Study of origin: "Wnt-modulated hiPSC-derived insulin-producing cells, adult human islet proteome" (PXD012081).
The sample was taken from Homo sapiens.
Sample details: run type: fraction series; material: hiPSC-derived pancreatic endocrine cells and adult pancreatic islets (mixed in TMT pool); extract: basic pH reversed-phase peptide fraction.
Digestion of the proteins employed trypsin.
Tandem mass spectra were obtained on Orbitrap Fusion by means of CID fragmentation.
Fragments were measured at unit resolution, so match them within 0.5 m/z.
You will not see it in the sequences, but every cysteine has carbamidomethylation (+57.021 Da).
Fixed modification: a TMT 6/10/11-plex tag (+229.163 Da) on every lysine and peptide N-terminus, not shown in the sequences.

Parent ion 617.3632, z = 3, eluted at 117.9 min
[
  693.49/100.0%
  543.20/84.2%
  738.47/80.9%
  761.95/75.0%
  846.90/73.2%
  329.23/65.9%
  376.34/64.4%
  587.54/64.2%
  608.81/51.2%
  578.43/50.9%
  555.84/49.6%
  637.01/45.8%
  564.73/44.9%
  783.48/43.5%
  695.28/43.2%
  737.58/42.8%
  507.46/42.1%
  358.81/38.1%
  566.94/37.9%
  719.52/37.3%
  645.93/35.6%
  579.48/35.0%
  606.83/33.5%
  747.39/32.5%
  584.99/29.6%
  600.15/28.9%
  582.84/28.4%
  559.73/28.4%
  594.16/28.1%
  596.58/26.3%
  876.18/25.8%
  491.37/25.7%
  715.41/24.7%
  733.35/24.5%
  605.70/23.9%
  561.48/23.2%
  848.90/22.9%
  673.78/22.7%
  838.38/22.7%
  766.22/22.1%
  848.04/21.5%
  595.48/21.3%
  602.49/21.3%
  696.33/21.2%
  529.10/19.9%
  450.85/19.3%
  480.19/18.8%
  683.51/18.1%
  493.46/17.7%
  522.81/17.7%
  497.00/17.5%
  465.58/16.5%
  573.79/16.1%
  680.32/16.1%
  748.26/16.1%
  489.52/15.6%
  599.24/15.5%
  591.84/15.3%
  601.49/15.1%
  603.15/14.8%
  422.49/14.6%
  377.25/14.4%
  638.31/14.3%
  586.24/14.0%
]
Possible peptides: {"FRNPVGIAAGFDK": "99%"}
Mods: only the fixed ones | Molecular formula: C80[13C]8H138N20[15N]2O21 | Calculated mass: 1849.0616 Da | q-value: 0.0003 | Protein: Dihydroorotate dehydrogenase (quinone), mitochondrial (DHODH, Q02127) | Protein positions: 87-99 | Protein's organism: Homo sapiens | Precursor neutral mass: 1849.068 Da | Residues whose order the peaks leave open: R2-N3, P4-V5
Annotated peaks: y1 at 376.34, b5^2+ at 422.49, b6^2+ at 450.85, y2 at 491.37, b7^2+ at 507.46, b8^2+ at 543.20, b9^2+ at 578.43, y10^2+ at 602.49, b10^2+ at 606.83, y3 at 638.31, b11^2+ at 680.32, y4 at 695.28, y4 iso1 at 696.33, y12^2+ at 737.58